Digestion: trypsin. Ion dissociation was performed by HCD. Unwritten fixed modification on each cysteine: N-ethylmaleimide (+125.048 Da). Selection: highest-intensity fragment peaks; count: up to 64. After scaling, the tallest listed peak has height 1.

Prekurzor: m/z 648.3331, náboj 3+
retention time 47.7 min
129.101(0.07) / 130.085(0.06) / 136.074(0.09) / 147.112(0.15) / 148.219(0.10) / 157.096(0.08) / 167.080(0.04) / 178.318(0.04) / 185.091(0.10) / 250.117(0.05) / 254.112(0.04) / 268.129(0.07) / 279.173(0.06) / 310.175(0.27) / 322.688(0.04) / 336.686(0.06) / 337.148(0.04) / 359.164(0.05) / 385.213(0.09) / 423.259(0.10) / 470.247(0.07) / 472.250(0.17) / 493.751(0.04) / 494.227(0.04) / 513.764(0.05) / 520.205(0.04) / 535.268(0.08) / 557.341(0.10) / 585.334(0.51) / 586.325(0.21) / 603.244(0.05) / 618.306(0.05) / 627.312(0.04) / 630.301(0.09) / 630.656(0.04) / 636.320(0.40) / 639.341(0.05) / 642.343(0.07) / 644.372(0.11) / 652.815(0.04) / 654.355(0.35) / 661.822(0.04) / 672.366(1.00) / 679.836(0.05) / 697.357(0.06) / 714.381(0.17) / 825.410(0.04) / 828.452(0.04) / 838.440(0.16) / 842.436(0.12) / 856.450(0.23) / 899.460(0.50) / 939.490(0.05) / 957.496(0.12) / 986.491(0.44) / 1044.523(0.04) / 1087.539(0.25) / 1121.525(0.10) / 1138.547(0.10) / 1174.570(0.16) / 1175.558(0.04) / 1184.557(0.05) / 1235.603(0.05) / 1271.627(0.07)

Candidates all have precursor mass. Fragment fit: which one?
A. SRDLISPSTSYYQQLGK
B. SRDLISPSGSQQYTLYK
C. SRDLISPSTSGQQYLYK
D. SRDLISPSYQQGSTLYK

Final answer: C, SRDLISPSTSGQQYLYK.

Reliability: 99%
Peaks accounted for: y1 +K at 147.112 | y2 +Y at 310.175 | y3 +L at 423.259 | y4 +Y at 586.325 | y5 +Q at 714.381 | y6 +Q at 842.436 | y7 +G at 899.460 | y8 +S at 986.491 | y8 2+ at 493.751 | y9 +T at 1087.539 | y10 +S at 1174.570 | y11 +P at 1271.627 | y11 2+ at 636.320 | y12 2+ +S at 679.836 | b3 +SRD at 359.164 | b4 +L at 472.250 | b5 +I at 585.334 | b6 +S at 672.366 | b6 2+ at 336.686 | b7 2+ +P at 385.213 | b8 +S at 856.450 | b9 +T at 957.496 | b10 +S at 1044.523 | y1-H2O at 129.101 | y1-NH3 at 130.085 | y5-NH3 at 697.357 | y6-NH3 at 825.410 | y9-H2O 2+ at 535.268 | y11-H2O 2+ at 627.312 | b6-H2O at 654.355 | b8-H2O at 838.440 | b9-H2O at 939.490 | b9-H2O 2+ at 470.247 | b10-H2O 2+ at 513.764 | a5 at 557.341 | a6 at 644.372 | a8 at 828.452 | internal SP-CO at 157.096 | internal SP-H2O at 167.080 | internal SP at 185.091 | immonium Y at 136.074